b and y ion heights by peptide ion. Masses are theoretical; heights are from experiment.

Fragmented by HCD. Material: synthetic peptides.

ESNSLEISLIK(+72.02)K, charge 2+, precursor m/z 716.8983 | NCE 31
147.113 57 y1
217.082 14 b2
331.125 18 b3
347.229 100 y2
418.157 19 b4
460.313 36 y3
531.241 11 b5
573.397 21 y4
608.861 7 y10++
652.377 3 y11++
660.429 78 y5
773.368 2 b7
773.513 44 y6
902.556 52 y7
973.484 2 b9
1015.640 25 y8
1102.672 14 y9
1216.715 1 y10
1286.684 4 b11

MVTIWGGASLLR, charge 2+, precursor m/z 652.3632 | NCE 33
175.119 17 y1
231.116 21 b2
288.203 5 y2
332.164 27 b3
616.378 13 y6
673.399 56 y7
859.478 100 y8
972.562 18 y9
1073.610 36 y10

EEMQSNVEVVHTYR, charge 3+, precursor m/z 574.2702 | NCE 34
175.119 43 y1
259.092 41 b2
288.648 19 y4++
338.182 24 y2
387.716 9 y6++
439.230 38 y3
452.238 16 y7++
501.772 18 y8++
558.793 5 y9++
576.289 86 y4
602.309 31 y10++
666.339 5 y11++
675.357 82 y5
774.426 58 y6
903.468 100 y7
1002.537 24 y8
1116.580 13 y9
1203.612 30 y10
1331.670 2 y11

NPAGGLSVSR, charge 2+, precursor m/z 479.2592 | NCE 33
175.119 62 y1
262.151 16 y2
283.140 11 b3
361.219 13 y3
448.251 52 y4
561.336 27 y5
618.357 100 y6

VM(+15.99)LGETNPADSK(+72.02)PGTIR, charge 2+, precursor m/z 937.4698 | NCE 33
175.119 9 y1
247.111 37 b2
288.203 4 y2
360.195 9 b3
389.251 2 y3
417.217 4 b4
446.272 2 y4
543.325 58 y5
546.259 4 b5
557.299 4 y10++
647.307 1 b6
743.348 2 b14++
743.441 7 y6
761.350 3 b7
830.473 39 y7
945.500 15 y8
1016.537 7 y9
1113.590 100 y10
1227.633 26 y11
1328.680 27 y12
1457.723 5 y13
1514.745 18 y14
1627.829 14 y15

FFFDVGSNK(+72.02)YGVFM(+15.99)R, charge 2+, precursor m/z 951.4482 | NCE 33
175.119 36 y1
295.144 100 b2
322.154 10 y2
469.223 23 y3
557.239 23 b4
625.313 28 y5
788.376 23 y6
1189.567 8 y9
1246.589 45 y10
1345.657 12 y11

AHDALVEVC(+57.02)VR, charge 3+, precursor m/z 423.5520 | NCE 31
175.119 100 y1
198.087 1 b4++
209.103 28 b2
217.613 5 y3++
274.187 8 y2
304.164 4 b6++
395.167 58 b4
434.218 60 y3
473.263 4 y8++
498.234 1 b9++
508.251 64 b5
533.286 70 y4
607.320 13 b6
662.329 79 y5
736.362 23 b7
761.397 6 y6
835.431 1 b8

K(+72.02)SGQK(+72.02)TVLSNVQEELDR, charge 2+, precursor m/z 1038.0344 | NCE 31
175.119 52 y1
288.155 33 b2
290.146 14 y2
345.177 13 b3
403.230 18 y3
473.235 52 b4
532.273 17 y4
545.262 3 y9++
651.338 2 y11++
661.315 28 y5
673.352 39 b5
772.402 4 b13++
774.399 10 b6
789.374 46 y6
873.468 21 b7
888.442 16 y7
894.460 1 y15++
937.976 1 y16++
950.979 4 b16++
986.552 8 b8
1002.485 25 y8
1073.584 1 b9
1089.517 100 y9
1187.627 3 b10
1202.601 91 y10
1286.695 7 b11
1301.670 40 y11
1402.717 62 y12
1414.754 1 b12
1602.833 11 y13
1787.913 3 y15
1900.950 1 b16

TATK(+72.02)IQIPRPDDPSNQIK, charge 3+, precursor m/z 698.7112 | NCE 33
147.113 27 y1
173.092 40 b2
260.197 16 y2
274.140 6 b3
388.255 3 y3
474.256 8 b4
502.298 4 y4
585.299 3 y10++
587.340 4 b5
633.826 62 y11++
686.383 85 y6
690.367 28 y12++
715.398 2 b6
754.397 63 y13++
801.410 11 y7
810.939 100 y14++
910.997 36 y15++
961.521 42 y16++
1013.490 10 y9
1266.644 20 y11
1379.728 4 y12
1507.786 4 y13

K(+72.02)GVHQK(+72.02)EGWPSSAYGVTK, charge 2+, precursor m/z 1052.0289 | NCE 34
147.113 20 y1
248.160 48 y2
258.145 14 b2
347.229 16 y3
357.213 19 b3
404.250 38 y4
494.272 41 b4
567.314 28 y5
597.799 17 b9++
622.331 28 b5
638.351 14 y6
646.325 18 b10++
725.383 12 y7
822.447 35 b6
873.926 19 y15++
909.468 100 y9
951.489 25 b7
1008.511 45 b8
1152.568 17 y11
1194.590 90 b9
1281.611 23 y12
1481.727 16 y13